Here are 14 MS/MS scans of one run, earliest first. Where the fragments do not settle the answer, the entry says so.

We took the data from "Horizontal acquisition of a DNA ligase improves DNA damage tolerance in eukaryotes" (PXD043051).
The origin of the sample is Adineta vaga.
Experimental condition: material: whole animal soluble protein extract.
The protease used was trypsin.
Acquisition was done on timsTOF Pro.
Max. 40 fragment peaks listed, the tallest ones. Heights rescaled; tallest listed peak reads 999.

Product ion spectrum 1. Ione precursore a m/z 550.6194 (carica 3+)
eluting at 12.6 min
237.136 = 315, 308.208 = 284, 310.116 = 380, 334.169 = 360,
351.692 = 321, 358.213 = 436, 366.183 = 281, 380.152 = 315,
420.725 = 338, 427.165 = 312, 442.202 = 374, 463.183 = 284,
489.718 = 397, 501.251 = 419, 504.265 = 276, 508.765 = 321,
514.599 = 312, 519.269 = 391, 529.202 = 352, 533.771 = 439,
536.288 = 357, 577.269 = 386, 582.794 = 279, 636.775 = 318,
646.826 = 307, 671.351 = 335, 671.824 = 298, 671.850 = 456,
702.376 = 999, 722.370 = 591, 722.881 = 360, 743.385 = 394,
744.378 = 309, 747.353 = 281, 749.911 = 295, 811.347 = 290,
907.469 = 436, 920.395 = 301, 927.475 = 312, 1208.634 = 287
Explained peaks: nothing assigned
Suggested sequence: unassigned

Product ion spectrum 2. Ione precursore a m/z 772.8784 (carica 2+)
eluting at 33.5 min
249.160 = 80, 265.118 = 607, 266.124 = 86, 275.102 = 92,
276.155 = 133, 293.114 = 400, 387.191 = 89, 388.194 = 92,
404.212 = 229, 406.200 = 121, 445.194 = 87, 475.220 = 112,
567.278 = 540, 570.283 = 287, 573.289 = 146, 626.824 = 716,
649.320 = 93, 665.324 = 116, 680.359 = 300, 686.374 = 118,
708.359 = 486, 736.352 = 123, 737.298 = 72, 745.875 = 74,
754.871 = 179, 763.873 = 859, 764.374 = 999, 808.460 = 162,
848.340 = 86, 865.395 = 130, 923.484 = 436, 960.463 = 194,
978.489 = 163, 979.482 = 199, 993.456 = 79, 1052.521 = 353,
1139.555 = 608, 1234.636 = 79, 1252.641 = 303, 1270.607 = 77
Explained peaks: nothing assigned
Suggested sequence: none found

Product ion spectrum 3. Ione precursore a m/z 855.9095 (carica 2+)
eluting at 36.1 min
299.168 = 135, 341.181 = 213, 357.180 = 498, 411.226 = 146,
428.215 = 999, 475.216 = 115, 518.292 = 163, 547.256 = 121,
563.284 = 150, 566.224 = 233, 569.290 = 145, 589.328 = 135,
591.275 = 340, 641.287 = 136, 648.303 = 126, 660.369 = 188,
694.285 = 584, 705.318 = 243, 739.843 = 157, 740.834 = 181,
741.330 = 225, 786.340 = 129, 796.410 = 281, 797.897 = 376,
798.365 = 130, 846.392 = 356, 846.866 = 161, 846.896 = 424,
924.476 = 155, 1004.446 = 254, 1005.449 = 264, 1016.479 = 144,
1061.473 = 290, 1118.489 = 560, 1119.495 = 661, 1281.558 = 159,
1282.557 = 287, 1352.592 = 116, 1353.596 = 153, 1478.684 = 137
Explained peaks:
411.226: y3
569.290: y5
786.340: y7
797.897: y13 2+
796.410: b6
924.476: b7
1281.558: b11-H2O
1282.557: b11-NH3
641.287: b11-H2O 2+
846.392: precursor-H2O 2+
846.896: precursor-NH3 2+
Suggested sequence: DRPWQIQGC[+57.0215]SAYTK at M+1
Posterior probability: 0.55

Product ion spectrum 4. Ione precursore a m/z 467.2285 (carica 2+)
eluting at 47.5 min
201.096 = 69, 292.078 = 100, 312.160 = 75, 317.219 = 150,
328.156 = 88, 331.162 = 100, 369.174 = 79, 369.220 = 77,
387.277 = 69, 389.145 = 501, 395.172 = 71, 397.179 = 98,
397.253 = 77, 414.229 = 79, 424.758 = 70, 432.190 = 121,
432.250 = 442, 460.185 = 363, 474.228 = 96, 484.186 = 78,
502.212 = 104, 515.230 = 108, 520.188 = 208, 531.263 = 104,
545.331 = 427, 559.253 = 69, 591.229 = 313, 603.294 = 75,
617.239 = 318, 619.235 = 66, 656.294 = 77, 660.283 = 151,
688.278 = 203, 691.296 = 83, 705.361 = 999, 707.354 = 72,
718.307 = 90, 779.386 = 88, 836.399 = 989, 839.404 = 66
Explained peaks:
317.219: y3
432.250: y4
545.331: y5
705.361: y6
836.399: y7
502.212: b4
617.239: b5
688.278: b6
414.229: y4-H2O
660.283: a6
292.078: int. MC[+57.0215]
460.185: int. C[+57.0215]LDA
520.188: int. MC[+57.0215]LD
Suggested sequence: PMC[+57.0215]LDAVK
Posterior probability: 0.99
Precursor error: -3.8 ppm; Matched intensity: 61%

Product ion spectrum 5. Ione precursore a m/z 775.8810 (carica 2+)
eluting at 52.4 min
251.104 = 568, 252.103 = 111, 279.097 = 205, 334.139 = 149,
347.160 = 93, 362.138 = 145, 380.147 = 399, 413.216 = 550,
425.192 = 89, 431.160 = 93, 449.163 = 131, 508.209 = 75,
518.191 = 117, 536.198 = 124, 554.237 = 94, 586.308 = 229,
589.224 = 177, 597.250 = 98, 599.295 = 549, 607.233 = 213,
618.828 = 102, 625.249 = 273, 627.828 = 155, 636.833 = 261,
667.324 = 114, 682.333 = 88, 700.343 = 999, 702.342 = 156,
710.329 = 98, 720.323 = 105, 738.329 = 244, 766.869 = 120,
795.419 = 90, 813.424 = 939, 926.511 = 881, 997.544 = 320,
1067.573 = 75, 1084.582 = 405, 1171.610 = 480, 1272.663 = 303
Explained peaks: nothing assigned
Suggested sequence: unidentified

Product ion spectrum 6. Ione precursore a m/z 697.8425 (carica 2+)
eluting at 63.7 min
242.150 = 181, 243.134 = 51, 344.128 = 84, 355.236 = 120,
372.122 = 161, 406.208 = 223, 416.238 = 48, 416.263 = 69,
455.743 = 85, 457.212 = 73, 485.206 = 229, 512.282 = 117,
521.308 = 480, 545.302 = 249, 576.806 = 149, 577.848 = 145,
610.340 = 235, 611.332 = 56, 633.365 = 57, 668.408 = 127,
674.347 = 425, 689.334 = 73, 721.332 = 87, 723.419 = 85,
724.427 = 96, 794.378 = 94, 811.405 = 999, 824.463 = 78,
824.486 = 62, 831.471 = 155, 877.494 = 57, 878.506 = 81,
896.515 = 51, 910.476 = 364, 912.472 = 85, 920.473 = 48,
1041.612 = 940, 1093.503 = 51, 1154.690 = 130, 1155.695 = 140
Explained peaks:
416.263: y3
545.302: y4
674.347: y5
811.405: y6
406.208: y6 2+
910.476: y7
455.743: y7 2+
512.282: y8 2+
576.806: y9 2+
372.122: b3
485.206: b4
721.332: b6
794.378: y6-NH3
344.128: a3
457.212: a4
689.334: precursor-NH3 2+
242.150: int. LQ
243.134: int. EL
Suggested sequence: C[+39.9949]VELVHEELQR
Posterior probability: 0.75

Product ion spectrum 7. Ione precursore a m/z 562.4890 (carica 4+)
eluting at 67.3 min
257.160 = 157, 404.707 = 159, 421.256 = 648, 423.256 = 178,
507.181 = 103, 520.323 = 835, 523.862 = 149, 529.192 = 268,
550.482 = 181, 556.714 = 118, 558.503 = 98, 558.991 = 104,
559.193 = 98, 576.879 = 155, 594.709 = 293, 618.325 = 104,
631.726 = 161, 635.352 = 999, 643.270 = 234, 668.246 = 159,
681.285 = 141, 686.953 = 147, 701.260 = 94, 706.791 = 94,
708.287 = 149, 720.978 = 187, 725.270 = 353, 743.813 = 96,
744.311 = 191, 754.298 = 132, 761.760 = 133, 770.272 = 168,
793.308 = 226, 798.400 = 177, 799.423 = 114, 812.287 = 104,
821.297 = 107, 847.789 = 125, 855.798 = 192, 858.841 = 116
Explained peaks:
421.256: y3
520.323: y4
635.352: y5
686.953: y17 3+
529.192: b10 2+
594.709: b11 2+
668.246: b12 2+
725.270: b13 2+
257.160: y2-NH3
618.325: y5-NH3
855.798: b15-NH3 2+
Suggested sequence: STNTKDDAEGMFNYDVFVR, carrying a calcium ion in place of two protons (+37.947 Da) at an undetermined site
Posterior probability: 0.40

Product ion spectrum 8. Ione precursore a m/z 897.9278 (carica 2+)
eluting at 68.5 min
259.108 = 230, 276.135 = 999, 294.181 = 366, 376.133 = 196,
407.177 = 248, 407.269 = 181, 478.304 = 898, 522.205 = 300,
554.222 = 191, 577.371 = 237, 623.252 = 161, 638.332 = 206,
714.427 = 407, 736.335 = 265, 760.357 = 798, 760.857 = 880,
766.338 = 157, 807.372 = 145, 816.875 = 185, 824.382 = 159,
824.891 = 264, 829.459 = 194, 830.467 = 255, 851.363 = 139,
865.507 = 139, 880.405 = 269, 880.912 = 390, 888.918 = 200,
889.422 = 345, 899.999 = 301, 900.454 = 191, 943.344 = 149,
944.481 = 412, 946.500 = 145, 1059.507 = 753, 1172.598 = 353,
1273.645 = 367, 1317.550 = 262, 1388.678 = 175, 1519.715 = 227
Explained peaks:
294.181: y2
407.269: y3
478.304: y4
577.371: y5
714.427: y6
829.459: y7
944.481: y8
1059.507: y9
1172.598: y10
1273.645: y11
1388.678: y12
1519.715: y13
760.357: y13 2+
824.382: y14 2+
276.135: b2
407.177: b3
522.205: b4
623.252: b5
736.335: b6
851.363: b7
1317.550: b11
259.108: b2-NH3
888.918: precursor-H2O 2+
889.422: precursor-NH3 2+
760.857: y13 2+ M+1
Suggested sequence: FQMDTLDDDHVALFK
Posterior probability: 0.75

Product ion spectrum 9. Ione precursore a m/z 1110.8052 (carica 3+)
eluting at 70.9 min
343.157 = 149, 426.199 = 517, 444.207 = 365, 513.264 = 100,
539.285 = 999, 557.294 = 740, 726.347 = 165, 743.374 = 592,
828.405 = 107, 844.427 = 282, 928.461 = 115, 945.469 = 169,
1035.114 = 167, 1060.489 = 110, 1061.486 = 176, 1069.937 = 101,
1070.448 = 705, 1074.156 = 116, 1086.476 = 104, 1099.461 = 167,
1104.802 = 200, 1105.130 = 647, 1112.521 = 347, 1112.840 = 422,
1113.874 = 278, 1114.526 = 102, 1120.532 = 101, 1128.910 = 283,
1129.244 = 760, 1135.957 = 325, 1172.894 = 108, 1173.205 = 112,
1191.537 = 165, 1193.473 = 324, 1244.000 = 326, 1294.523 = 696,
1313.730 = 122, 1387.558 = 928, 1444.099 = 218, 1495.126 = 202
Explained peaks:
1070.448: y19 2+
1135.957: y20 2+
1193.473: y21 2+
1244.000: y22 2+
1294.523: y23 2+
1387.558: y24 2+
1444.099: y25 2+
343.157: b3
444.207: b4
557.294: b5
743.374: b6
844.427: b7
945.469: b8
1060.489: b9
1191.537: b10
426.199: b4-H2O
539.285: b5-H2O
726.347: b6-NH3
1104.802: precursor-H2O 3+
1105.130: precursor-NH3 3+
Suggested sequence: DNLTLWTTDMPGDNDNAHN[+0.9840]EVQDVDDEQK
Posterior probability: 0.25
Also possible: DNLTLWTTDMPGDNDN[+0.9840]AHNEVQDVDDEQK, probability 0.20; DNLTLWTTDMPGDN[+0.9840]DNAHNEVQDVDDEQK, probability 0.20; DNLTLWTTDMPGDNDNAHNEVQ[+0.9840]DVDDEQK, probability 0.15
Too few site-determining ions to place the modification firmly.

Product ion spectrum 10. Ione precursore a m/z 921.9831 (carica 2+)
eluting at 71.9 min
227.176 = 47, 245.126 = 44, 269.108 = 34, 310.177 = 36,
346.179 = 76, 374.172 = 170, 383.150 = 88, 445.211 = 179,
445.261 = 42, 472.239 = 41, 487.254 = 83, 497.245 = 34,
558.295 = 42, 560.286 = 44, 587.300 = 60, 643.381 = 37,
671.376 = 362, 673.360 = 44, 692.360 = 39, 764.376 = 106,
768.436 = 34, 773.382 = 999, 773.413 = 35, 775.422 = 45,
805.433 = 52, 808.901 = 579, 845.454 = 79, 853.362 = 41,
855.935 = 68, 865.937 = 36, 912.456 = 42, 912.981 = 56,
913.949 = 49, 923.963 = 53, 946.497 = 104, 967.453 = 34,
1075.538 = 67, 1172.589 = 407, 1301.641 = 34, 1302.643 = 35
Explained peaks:
346.179: y3
560.286: y5
673.360: y6
227.176: b2
Suggested sequence: LIAPYEPQPGTLDVNGR at M+3
Posterior probability: 0.25
Also possible: LIAPYEPQ[+0.9840]PGTLDVNGR at M+2, probability 0.20
The 1 Da shift has two readings: isotope or deamidation.

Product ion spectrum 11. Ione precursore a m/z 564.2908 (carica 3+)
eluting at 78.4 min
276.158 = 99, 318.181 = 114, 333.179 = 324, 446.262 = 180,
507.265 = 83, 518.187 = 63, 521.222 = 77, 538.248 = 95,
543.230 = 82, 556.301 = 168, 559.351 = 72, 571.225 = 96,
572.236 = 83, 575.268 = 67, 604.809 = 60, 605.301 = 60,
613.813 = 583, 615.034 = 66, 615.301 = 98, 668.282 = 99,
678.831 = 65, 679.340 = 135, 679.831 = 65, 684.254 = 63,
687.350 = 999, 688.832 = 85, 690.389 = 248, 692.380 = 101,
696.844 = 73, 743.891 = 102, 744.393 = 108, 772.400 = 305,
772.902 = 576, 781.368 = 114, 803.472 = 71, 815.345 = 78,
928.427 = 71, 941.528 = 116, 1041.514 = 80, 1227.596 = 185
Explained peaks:
276.158: y2
333.179: y3
446.262: y4
559.351: y5
690.389: y6
803.472: y7
556.301: y10 2+
613.813: y11 2+
687.350: y12 2+
743.891: y13 2+
772.400: y14 2+
318.181: b3
604.809: y11-H2O 2+
605.301: y11-NH3 2+
678.831: y12-NH3 2+
1227.596: b11-H2O
744.393: y13 2+ M+1
Suggested sequence: FGIFN[+0.9840]GNHIMLIGEK
Posterior probability: 0.98
Precursor error: -2.5 ppm; Matched intensity: 60%

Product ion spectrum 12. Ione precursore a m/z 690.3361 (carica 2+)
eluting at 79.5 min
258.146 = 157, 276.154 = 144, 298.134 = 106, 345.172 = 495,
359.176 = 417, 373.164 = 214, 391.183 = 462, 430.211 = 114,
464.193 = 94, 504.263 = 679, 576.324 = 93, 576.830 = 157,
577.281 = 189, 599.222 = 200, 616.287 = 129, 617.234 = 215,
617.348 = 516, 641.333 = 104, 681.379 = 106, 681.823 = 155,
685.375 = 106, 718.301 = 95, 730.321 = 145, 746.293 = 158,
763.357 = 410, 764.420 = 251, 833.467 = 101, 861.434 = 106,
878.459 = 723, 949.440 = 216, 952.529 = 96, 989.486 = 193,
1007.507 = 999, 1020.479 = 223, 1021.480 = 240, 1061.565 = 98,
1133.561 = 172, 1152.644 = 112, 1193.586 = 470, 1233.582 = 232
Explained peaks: nothing assigned
Suggested sequence: no confident match

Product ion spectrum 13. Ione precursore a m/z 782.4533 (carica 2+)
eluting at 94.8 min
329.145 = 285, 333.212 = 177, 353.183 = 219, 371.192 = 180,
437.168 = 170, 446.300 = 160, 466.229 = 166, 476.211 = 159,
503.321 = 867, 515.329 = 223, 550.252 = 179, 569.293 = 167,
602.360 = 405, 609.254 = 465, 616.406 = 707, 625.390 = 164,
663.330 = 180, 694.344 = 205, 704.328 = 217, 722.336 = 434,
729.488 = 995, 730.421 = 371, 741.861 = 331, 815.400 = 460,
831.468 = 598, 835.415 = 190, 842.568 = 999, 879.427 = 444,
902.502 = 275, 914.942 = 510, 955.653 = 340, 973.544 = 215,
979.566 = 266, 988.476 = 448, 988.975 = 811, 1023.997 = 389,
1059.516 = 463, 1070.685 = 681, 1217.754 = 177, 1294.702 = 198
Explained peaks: nothing assigned
Suggested sequence: none found

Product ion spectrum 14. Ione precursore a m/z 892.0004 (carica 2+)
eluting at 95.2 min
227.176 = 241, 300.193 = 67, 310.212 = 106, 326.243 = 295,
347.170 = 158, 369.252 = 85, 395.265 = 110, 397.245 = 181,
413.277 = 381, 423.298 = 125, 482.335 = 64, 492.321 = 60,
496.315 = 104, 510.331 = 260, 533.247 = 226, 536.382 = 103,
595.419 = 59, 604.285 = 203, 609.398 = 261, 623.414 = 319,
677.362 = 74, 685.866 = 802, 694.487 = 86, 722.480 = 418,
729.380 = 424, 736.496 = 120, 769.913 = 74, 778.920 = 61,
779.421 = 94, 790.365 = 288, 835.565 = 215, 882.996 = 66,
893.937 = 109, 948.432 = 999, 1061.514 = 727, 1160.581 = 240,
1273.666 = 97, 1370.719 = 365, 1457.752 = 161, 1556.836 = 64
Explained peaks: nothing assigned
Suggested sequence: no reliable match